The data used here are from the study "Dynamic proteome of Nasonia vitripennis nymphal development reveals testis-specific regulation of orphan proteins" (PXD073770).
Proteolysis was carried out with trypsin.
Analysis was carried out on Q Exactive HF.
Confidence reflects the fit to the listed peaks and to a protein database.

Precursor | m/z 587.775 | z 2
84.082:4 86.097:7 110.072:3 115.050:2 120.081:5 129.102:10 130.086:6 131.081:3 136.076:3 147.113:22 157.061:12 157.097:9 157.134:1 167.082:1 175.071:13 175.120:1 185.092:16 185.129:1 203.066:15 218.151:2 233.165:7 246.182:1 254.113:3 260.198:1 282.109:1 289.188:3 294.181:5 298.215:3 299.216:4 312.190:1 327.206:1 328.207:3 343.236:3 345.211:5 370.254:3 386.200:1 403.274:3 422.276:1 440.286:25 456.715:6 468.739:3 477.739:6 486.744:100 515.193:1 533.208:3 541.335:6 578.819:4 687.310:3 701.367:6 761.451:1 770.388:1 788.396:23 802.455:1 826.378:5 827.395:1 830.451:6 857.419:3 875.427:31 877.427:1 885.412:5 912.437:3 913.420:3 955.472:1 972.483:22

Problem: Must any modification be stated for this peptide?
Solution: Yes, carbamidomethylation on C6.

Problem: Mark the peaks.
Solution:
y(9)^2: 486.744
y(8): 875.427
y(4): 440.286
y(7): 788.396
y(9): 972.483
y(1): 147.113
int(PS): 185.092
b(2): 203.066
a(2): 175.071
y(1)-H2O: 129.102
int(PS-CO): 157.097
y(1)-NH3: 130.086
y(6): 701.367
y(9)-H2O^2: 477.739
y(5): 541.335
int(PPV): 294.181
Imm-K-NH3: 84.082
y(3): 343.236
y(8)-H2O: 857.419
int(PS-H2O): 167.082
y(4)-H2O: 422.276
b(3)-H2O: 282.109
y(2): 246.182
y(7)-H2O: 770.388

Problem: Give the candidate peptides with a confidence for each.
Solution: SDPSSC[Carbamidomethyl]TPPVK
Posterior probability: 99%

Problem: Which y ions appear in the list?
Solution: y1, y2, y3, y4, y5, y6, y7, y8 and y9.